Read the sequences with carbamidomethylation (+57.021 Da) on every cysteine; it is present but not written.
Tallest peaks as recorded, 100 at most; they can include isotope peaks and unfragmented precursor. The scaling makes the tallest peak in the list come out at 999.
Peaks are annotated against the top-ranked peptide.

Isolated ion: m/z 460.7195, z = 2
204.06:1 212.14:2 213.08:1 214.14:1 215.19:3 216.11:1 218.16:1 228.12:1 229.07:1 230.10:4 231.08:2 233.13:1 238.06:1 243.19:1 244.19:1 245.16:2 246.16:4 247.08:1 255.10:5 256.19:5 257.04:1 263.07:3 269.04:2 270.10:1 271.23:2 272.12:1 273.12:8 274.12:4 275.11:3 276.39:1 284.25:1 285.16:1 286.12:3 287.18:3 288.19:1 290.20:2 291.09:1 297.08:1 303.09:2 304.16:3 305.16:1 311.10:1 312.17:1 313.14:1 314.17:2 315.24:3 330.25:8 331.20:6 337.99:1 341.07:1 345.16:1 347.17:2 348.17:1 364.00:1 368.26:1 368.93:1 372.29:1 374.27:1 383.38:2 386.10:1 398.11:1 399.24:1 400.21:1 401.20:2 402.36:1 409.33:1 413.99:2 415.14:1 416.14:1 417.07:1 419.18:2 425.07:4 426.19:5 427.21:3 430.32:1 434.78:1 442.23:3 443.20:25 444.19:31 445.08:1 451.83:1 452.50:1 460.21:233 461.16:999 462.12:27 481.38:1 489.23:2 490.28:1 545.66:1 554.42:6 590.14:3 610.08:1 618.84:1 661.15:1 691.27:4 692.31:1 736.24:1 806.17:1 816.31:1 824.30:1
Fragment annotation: y2 (204.06), y4 (374.27), y5 (489.23), y6 (590.14), y7 (691.27), b2 (230.10), b3-H2O (313.14), a3 (303.09), y5 isotope (490.28), y7 isotope (692.31)
Ranked matches:
1. NDTTDVAGK, good, 90%
Elemental formula: C36H61N11O17; Intensity explained: 1%; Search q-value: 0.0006; Protein's organism: Bacillus subtilis; Measured neutral mass: 919.424 Da; Stretches of unproven order: N1-D2, V6-A7, G8-K9

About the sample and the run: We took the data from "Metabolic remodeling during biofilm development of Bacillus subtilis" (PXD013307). Species sampled: Bacillus subtilis subsp. subtilis NCIB 3610 = ATCC 6051 = DSM 10. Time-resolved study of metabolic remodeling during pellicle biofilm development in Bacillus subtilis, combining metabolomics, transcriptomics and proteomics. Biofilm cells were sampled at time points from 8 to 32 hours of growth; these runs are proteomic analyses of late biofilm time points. Proteins were digested with trypsin. Fragmentation was done with HCD. Fragments were measured at unit resolution, so match them within 0.5 m/z.